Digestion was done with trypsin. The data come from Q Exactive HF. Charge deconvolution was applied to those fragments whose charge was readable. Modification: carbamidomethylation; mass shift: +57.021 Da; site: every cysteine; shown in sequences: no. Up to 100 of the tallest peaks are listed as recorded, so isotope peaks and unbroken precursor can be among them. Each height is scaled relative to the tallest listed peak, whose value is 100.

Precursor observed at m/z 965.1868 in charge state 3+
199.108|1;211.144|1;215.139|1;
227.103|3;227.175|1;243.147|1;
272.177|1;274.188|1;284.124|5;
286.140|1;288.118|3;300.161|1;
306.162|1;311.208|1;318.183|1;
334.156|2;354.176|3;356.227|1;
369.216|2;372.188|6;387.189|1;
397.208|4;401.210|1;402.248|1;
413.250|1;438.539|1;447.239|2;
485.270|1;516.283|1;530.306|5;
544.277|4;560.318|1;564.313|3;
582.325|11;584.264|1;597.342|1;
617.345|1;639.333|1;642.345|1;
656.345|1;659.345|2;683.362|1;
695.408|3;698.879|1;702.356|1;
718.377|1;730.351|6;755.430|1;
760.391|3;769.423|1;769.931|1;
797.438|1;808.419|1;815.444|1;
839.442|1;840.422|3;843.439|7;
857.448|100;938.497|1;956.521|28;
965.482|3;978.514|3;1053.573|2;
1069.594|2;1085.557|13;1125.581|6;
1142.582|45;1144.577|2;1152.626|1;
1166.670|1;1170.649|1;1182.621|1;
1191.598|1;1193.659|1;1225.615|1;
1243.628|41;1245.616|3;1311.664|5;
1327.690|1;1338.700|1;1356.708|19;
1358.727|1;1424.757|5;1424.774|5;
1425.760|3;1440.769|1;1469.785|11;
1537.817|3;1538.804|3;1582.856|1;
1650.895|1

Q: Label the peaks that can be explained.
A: 274.188: y2 +VR | 402.248: y3 +Q | 530.306: y4 +Q | 659.345: y5 +E | 760.391: y6 +T | 857.448: y7 +P | 956.521: y8 +V | 1085.557: y9 +E | 1142.582: y10 +G | 1243.628: y11 +T | 1356.708: y12 +L | 1469.785: y13 +L | 1582.856: y14 +L | 243.147: b3 +GGK | 372.188: b4 +E | 582.325: b6 +PL | 808.419: b8 +PE | 978.514: b10 +GL | 1125.581: b11 +F | 1311.664: b12 +W | 656.345: b12^2 | 1424.757: b13 +L | 1537.817: b14 +L | 769.423: b14^2 | 1650.895: b15 +L | 1182.621: b22^2 | 839.442: y7-H2O | 840.422: y7-NH3 | 938.497: y8-H2O | 1225.615: y11-H2O | 1338.700: y12-H2O | 354.176: b4-H2O | 564.313: b6-H2O | 199.108: PT internal | 211.144: PL internal | 215.139: LT internal | 227.103: EP internal | 227.175: LL internal | 284.124: PEG internal | 286.140: GEV internal | 288.118: TGE internal | 306.162: FW-CO internal | 318.183: GLF internal | 334.156: FW internal | 387.189: TGEV internal | 397.208: LPEG internal | 447.239: LFW internal | 544.277: PEGLF internal | 584.264: PTEQQ internal | 730.351: PEGLFW internal | 769.931: b14^2 13C | 1425.760: b13 13C

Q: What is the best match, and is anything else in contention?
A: GGKEPLPEGLFWLLLTGEVPTEQQVR
Conf.: very high, 99%

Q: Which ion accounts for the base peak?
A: It is y7 at m/z 857.448: the last 7 residues (PTEQQVR), charge 1+.

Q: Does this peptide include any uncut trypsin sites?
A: n = 1; after K3.

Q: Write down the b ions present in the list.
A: b3, b4, b6, b8, b10, b11, b12, b13, b14, b15 and b22.

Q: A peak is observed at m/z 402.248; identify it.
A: For m/z 402.248, the assignment is y3: the last 3 residues (QVR), charge 1+.